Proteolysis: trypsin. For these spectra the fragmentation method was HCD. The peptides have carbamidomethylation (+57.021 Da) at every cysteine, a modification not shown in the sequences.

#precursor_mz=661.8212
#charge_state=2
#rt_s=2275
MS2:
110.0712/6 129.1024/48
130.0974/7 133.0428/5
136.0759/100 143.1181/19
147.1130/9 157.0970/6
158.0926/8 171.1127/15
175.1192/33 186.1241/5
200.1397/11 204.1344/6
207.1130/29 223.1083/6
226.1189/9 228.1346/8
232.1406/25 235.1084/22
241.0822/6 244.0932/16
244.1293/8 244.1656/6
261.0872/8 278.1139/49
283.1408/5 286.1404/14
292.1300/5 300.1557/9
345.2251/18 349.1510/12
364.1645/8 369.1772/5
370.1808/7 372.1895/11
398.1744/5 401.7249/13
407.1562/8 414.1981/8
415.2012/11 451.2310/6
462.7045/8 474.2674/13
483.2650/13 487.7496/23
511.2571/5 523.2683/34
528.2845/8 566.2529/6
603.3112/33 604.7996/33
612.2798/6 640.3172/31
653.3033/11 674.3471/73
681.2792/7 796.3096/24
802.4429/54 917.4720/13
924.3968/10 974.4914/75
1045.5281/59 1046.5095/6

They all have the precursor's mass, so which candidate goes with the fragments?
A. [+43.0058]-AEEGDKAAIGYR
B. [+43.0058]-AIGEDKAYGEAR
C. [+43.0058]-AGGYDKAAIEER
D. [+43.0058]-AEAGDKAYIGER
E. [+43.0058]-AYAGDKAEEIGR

Answer: E ([+43.0058]-AYAGDKAEEIGR).

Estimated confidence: 0.99
Peak identities: 136.0759: Y immonium | 143.1181: internal IG-CO | 158.0926: y1-NH3+ | 171.1127: internal IG | 175.1192: y1+ | 200.1397: internal KA | 207.1130: internal YA-CO | 232.1406: y2+ | 235.1084: internal YA | 244.0932: internal AGD | 244.1293: internal DK | 278.1139: b2+ | 292.1300: internal YAG | 300.1557: internal EIG | 345.2251: y3+ | 349.1510: b3+ | 372.1895: internal AGDK | 401.7249: y7++ | 407.1562: internal YAGD | 474.2674: y4+ | 487.7496: y9++ | 523.2683: y10++ | 566.2529: b11-NH3++ | 603.3112: y5+ | 604.7996: y11++ | 653.3033: precursor-NH3++ | 674.3471: y6+ | 802.4429: y7+ | 917.4720: y8+ | 974.4914: y9+ | 1045.5281: y10+